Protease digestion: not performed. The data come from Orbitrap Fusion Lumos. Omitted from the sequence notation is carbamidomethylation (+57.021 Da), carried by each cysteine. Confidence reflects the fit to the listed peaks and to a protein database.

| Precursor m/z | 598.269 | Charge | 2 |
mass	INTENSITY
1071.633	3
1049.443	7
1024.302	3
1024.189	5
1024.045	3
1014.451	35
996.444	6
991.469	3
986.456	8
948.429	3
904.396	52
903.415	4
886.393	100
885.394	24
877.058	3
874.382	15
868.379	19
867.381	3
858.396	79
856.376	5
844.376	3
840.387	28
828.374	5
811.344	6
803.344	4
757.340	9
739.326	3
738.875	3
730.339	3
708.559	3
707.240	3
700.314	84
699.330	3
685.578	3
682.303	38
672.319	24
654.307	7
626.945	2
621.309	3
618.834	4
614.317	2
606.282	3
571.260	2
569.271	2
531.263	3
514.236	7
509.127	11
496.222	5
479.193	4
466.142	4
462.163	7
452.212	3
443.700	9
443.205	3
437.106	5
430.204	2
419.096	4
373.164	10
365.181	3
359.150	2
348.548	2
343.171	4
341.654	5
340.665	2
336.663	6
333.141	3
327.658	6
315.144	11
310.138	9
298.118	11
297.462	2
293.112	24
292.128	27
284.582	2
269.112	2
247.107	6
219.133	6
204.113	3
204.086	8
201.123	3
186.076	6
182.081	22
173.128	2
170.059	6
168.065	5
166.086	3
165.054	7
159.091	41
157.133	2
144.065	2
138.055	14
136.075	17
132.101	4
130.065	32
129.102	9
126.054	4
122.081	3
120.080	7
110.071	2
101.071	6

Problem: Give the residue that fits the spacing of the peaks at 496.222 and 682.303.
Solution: The gap comes to 186.081. The residue that fits is tryptophan (W), residue mass 186.079.

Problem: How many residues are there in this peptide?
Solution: Peptide length = 9 residues.

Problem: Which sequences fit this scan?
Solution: {"EGRNGWWQY": "secure, 99%"}

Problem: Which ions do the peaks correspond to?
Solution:
182.08 → y1
310.14 → y2
496.22 → y3
682.30 → y4
343.17 → b3
514.24 → b5
700.31 → b6
886.39 → b7
443.70 → b7²⁺
1014.45 → b8
292.13 → y2-H2O
293.11 → y2-NH3
479.19 → y3-NH3
341.65 → b6-H2O²⁺
868.38 → b7-H2O
996.44 → b8-H2O
672.32 → a6
858.40 → a7
986.46 → a8
315.14 → internal-WQ
373.16 → internal-WW
101.07 → immonium Q
136.08 → immonium Y
159.09 → immonium W

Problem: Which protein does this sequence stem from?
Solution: E3 ubiquitin-protein ligase RNF146 (RNF146, Q9NTX7, Homo sapiens), residues 109 to 117.